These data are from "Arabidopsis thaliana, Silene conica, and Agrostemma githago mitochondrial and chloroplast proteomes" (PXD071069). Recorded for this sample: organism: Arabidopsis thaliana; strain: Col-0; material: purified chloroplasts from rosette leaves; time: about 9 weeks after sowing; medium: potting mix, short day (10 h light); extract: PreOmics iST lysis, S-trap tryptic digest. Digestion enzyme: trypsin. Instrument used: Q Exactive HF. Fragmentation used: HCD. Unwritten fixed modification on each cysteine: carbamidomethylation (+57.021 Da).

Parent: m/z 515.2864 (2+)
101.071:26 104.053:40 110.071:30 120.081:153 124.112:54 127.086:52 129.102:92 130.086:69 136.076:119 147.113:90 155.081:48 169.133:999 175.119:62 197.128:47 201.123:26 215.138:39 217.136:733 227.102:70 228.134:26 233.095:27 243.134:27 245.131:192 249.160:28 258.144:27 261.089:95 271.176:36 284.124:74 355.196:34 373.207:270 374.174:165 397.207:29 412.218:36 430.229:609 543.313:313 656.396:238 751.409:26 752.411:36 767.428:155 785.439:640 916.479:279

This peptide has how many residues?
9 residues long.

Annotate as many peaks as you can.
147.113: y1+, 373.207: y3+, 430.229: y4+, 543.313: y5+, 656.396: y6+, 785.439: y7+, 916.479: y8+, 245.131: b2+, 374.174: b3+, 129.102: y1-H2O+, 130.086: y1-NH3+, 258.144: y2-H2O+, 355.196: y3-H2O+, 412.218: y4-H2O+, 767.428: y7-H2O+, 217.136: a2+, 127.086: int GP-CO, 155.081: int GP, 215.138: int EL-CO, 227.102: int PE, 233.095: int ME-CO, 243.134: int EL, 261.089: int ME, 284.124: int GPE, 397.207: int LGPE, 104.053: imm. M

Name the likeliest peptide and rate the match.
LMELLGPEK (0.99)

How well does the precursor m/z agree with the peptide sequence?
We calculate m/z 515.2861, so the error is +0.6 ppm.